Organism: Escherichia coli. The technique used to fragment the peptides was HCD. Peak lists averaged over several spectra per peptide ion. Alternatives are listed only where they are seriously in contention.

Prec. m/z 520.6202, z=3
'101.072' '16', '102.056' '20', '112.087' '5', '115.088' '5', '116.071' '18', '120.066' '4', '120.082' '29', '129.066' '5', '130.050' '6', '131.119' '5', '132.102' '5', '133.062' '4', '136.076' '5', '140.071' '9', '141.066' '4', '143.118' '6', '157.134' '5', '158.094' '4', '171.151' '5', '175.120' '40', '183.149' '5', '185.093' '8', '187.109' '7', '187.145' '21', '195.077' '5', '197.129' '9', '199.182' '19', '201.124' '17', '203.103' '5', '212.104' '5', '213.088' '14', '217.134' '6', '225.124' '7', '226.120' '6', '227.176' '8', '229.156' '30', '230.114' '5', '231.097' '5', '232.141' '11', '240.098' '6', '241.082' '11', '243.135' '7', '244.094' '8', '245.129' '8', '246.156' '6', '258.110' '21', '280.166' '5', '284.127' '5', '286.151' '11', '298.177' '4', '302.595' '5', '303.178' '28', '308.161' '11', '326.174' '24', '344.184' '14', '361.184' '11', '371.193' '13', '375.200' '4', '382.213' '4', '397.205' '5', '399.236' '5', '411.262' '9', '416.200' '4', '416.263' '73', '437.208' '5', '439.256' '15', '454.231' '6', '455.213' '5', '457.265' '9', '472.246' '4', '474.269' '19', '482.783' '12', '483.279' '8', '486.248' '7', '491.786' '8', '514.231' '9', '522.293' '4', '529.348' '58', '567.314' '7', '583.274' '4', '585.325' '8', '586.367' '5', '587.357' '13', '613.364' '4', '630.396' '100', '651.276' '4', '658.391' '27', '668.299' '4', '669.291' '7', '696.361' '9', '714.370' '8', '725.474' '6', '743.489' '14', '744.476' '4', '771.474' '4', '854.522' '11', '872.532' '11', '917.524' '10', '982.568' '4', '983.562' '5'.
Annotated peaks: y1 (175.120); y2 (246.156); y3 (303.178); y4 (416.263); y6 (630.396); y8 (872.532); y1-NH3 (158.094); y3-NH3 (286.151); y4-NH3 (399.236); y6-NH3 (613.364); y7-H2O (725.474); a2 (201.124); internal-ELIT (457.265); imm Q (101.072); imm E (102.056); imm R-NH3 (112.087)
Rank 1: DIQLAM[+15.9949]ELITLGAR
Confidence in the match: 90%
Other candidates: DIQLAM[+15.9949]ELTILGAR (10%)
Mods: oxidation on M6
Backbone bonds with an ion: 6 of 13
Order not fixed by the main ion series: D1-M6, E7-L8, I9-T10